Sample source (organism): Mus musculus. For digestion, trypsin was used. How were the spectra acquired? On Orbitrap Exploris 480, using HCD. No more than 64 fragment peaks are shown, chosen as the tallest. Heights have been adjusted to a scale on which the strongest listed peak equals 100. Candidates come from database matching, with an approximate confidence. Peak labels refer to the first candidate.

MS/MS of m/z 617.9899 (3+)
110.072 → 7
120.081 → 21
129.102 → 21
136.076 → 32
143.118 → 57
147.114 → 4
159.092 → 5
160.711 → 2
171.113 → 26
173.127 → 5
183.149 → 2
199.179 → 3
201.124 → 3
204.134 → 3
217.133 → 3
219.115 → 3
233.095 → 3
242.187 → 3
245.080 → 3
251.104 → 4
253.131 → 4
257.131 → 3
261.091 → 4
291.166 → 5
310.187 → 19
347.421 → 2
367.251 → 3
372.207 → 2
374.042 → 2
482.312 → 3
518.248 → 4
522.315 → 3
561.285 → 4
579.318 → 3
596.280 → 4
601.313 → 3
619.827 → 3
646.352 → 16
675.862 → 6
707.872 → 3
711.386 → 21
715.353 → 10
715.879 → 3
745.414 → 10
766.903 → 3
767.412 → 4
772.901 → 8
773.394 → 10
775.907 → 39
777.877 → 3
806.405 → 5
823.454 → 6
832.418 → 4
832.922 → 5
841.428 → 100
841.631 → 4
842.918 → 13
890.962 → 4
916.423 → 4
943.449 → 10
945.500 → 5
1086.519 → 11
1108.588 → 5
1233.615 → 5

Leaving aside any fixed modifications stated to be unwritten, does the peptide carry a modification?
Modifications to report: none.

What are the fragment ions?
253.13 is y2 | 522.32 is y4 | 310.19 is y5(2+) | 823.45 is y7 | 675.86 is y11(2+) | 711.39 is y12(2+) | 775.91 is y13(2+) | 841.43 is y14(2+) | 561.29 is y14(3+) | 890.96 is y15(2+) | 171.11 is b2 | 1086.52 is b10 | 766.90 is y13-H2O(2+) | 832.42 is y14-H2O(2+) | 832.92 is y14-NH3(2+) | 143.12 is a2 | 233.10 is int(ME-CO) | 261.09 is int(ME) | 110.07 is imm H | 120.08 is imm F | 767.41 is y13-H2O(2+) iso1

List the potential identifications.
AVMEALREEGFPIRPH - very strong